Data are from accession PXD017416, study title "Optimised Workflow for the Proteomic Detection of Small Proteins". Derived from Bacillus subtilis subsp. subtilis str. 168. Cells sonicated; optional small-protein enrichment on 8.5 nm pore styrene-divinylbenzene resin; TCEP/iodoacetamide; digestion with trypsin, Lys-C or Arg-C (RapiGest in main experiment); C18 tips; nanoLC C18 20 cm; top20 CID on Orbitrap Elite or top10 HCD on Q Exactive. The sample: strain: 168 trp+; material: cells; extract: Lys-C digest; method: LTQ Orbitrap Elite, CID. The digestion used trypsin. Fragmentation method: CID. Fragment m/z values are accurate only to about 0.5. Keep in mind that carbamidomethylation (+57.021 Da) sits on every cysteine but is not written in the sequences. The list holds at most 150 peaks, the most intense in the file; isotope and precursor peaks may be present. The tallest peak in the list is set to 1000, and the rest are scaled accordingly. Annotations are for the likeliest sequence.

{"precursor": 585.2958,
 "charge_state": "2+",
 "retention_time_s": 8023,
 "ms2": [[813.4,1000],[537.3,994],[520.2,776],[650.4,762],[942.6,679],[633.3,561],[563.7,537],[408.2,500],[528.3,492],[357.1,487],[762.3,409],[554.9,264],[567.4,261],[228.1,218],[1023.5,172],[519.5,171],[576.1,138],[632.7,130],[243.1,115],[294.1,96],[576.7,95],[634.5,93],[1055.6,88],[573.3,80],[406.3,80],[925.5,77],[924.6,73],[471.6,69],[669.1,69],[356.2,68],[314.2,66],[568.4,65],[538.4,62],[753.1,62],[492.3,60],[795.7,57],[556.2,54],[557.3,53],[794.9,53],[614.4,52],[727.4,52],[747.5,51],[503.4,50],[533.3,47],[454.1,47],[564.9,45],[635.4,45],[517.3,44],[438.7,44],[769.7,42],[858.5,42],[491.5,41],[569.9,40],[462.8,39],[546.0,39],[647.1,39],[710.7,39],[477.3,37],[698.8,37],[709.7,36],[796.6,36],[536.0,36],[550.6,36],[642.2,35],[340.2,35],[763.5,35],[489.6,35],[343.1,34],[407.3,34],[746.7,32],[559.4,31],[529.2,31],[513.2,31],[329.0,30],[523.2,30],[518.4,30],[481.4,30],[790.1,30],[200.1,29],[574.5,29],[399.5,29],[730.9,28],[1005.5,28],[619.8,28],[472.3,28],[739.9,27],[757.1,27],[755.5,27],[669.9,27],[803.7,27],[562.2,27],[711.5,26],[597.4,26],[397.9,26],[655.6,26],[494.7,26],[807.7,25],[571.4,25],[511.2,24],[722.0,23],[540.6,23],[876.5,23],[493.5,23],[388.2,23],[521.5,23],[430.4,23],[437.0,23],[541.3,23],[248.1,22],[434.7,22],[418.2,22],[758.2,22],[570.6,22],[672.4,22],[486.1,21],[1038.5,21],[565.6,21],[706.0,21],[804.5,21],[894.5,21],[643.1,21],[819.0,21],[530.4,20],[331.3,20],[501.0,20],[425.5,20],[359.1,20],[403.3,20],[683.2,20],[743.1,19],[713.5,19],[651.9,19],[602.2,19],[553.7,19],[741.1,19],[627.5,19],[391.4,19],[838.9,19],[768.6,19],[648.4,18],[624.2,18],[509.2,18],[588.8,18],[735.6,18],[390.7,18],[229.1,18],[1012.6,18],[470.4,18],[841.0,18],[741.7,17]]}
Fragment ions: 294.1 [y2 +FK], 408.2 [y3 +N], 537.3 [y4 +E], 650.4 [y5 +L], 813.4 [y6 +Y], 942.6 [y7 +E], 1055.6 [y8 +I], 528.3 [y8 2+], 228.1 [b2 +(+43.01)-AI], 357.1 [b3 +E], 520.2 [b4 +Y], 633.3 [b5 +L], 762.3 [b6 +E], 876.5 [b7 +N], 1023.5 [b8 +F], 1038.5 [y8-NH3], 519.5 [y8-H2O 2+], 200.1 [a2], 576.1 [precursor-H2O 2+], 538.4 [y4 M+1], 634.5 [b5 M+1], 763.5 [b6 M+1]
Peptide candidates: {"(+43.01)-AIEYLENFK": 0.90}
Modifications: carbamylation on the N-terminus
Calculated monoisotopic mass: 1168.5764 Da
Matched intensity: 59%
Source protein: Nicotinate phosphoribosyltransferase (pncB, O32090)
Observed mass: 1168.577 Da
Order not fixed by the main ion series: none